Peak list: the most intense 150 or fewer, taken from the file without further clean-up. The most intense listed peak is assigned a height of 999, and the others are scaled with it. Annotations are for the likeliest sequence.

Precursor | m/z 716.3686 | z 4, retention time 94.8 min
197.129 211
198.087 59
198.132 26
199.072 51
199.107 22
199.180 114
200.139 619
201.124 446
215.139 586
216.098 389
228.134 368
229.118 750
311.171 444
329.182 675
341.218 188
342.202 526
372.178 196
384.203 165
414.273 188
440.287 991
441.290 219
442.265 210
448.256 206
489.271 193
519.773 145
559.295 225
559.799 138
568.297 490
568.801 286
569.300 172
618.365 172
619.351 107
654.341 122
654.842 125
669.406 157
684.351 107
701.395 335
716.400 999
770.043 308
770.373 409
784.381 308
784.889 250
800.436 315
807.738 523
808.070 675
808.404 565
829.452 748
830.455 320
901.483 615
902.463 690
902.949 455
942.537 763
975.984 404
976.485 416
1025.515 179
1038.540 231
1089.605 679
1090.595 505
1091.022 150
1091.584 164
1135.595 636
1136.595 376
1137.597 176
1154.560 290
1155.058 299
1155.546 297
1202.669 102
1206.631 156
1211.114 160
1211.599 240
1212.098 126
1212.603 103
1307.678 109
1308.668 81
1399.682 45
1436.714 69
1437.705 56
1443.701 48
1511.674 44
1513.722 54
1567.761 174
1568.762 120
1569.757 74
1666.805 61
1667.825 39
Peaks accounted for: 440.287 y4, 229.118 internal-EV, 329.182 b3, 808.070 y21 3+ isotope, 1135.595 y10, 200.139 internal-NL-CO, 901.483 y8, 215.139 b2, 808.404 y21 3+ 2nd isotope, 807.738 y21 3+, 568.297 y10 2+, 201.124 internal-EV-CO, 311.171 b3-H2O, 976.485 y17 2+ isotope, 770.373 y20 3+ isotope, 975.984 y17 2+, 216.098 internal-TN, 1136.595 y10 isotope, 228.134 internal-NL, 800.436 y7, 770.043 y20 3+, 784.381 y14 2+, 1155.058 y20 2+ isotope, 1154.560 y20 2+, 568.801 y10 2+ isotope, 784.889 y14 2+ isotope, 1038.540 y9, 559.295 y10-H2O 2+, 441.290 y4 isotope, 197.129 b2-H2O, 442.265 b4, 372.178 internal-LEE, 341.218 internal-NLL, 414.273 a4, 1025.515 y18 2+, 1137.597 y10 2nd isotope, 1567.761 y14, 569.300 y10 2+ 2nd isotope, 384.203 internal-VFH, 1211.114 y21 2+, 1206.631 y11, 519.773 y9 2+, 559.799 y10-H2O 2+ isotope, 654.842 y12 2+ isotope, 654.341 y12 2+, 1568.762 y14 isotope, 1307.678 y12, 1569.757 y14 2nd isotope, 1436.714 y13, 198.087 internal-TN-H2O, 1437.705 y13 isotope, 198.132 b2-H2O isotope
Best hit: LTNLLEEVFHVMETAPHTMTQPPVK [0.99]
Calculated mass: 2861.4456 Da
Precursor mass error: -0.1 ppm
Share of listed intensity explained: 65%
Backbone bonds with an ion: 15 of 24
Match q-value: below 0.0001
Protein match: Protein virilizer homolog (Virma, A2AIV2)
Taxon: Mus musculus
Residues whose order the peaks leave open: L1-T2, F9-V11, M19-Q21, P22-K25

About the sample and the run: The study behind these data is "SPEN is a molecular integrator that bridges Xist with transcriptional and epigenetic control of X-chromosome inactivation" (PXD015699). The sample analysed here came from Mus musculus. Experimental condition: material: nuclear extract; extract: GFP-trap immunoprecipitate. Protease used: trypsin. Fragmentation by HCD; spectra measured on Q Exactive HF-X.